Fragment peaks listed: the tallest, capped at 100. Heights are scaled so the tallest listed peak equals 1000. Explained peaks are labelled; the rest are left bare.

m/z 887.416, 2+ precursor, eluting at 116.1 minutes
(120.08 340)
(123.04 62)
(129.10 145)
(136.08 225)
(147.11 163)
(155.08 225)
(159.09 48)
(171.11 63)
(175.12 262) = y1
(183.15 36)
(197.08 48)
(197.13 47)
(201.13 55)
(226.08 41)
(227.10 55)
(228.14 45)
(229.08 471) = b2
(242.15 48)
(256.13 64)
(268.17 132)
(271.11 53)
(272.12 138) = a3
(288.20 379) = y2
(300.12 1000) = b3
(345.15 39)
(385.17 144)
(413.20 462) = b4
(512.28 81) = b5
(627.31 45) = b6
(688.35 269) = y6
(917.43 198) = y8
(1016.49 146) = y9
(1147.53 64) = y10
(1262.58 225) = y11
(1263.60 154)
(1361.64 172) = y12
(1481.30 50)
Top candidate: (fo)-EAALVDMVNDGVEDLR
Match probability: 0.90
Other contenders: none close
Elemental formula: C73H120N20O29S
Calculated mass: 1772.8251 Da
Precursor neutral mass: 1772.817 Da
Order not shown by the fragments: E1-A2, N9-D10, G11-D14

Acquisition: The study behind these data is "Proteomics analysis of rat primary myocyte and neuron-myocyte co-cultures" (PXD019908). Organism: Rattus norvegicus. Experimental condition: material: neonatal cardiomyocyte and sympathetic neuron co-culture cells; treatment: co-culture with sympathetic stellate neurons. The enzyme used for digestion was trypsin. Source instrument: Q Exactive.